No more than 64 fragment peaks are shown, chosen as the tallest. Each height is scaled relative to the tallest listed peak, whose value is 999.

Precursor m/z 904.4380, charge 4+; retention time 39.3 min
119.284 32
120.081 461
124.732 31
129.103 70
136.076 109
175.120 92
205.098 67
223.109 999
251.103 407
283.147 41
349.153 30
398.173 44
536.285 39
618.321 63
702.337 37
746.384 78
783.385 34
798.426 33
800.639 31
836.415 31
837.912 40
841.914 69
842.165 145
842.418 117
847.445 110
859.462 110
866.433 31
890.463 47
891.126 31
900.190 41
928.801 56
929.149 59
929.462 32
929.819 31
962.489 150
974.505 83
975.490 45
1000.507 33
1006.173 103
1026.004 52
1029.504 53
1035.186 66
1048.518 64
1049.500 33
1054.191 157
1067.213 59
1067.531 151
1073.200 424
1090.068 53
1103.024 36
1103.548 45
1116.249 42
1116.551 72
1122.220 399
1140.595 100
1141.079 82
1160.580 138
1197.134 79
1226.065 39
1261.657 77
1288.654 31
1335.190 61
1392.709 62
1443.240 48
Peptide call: SYFGGSMTDFELTKEIDKYNKWDIQSIQDR (99%)
Mods: none | Molecular formula: C161H240N40O53S | Precursor mass error: +5.4 ppm | Bonds covered: 22 of 29 | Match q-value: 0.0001 | Source protein: DUF262 domain-containing protein (SAMN02745219_00395, A0A1M6BD35) | Position in protein: 522-551 | Observed mass: 3613.723 Da
Peaks accounted for: 120.081 [F immonium] | 136.076 [Y immonium] | 175.120 [y1] | 205.098 [int. FG] | 223.109 [a2] | 251.103 [b2] | 349.153 [int. FGGS] | 398.173 [b3] | 618.321 [y5] | 746.384 [y6] | 783.385 [y12^2] | 798.426 [y19^3] | 841.914 [y28^4] | 842.165 [y28^4+i] | 842.418 [y28^4+2i] | 847.445 [y13^2] | 859.462 [y7] | 890.463 [y21^3] | 900.190 [precursor-NH3^4] | 928.801 [y22^3] | 962.489 [y23^3] | 974.505 [y8] | 1006.173 [y24^3] | 1026.004 [y16^2] | 1035.186 [y25^3] | 1054.191 [y26^3] | 1073.200 [y27^3] | 1090.068 [y17^2] | 1122.220 [y28^3] | 1140.595 [y18^2] | 1160.580 [y9] | 1197.134 [y19^2] | 1261.657 [y20^2] | 1288.654 [y10] | 1335.190 [y21^2] | 1392.709 [y22^2] | 1443.240 [y23^2]

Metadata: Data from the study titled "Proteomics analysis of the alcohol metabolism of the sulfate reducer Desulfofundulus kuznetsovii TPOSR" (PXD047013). The sample analysed here came from Desulfofundulus sp. TPOSR. Cleavage enzyme: trypsin. Measured on Orbitrap Exploris 480 (HCD).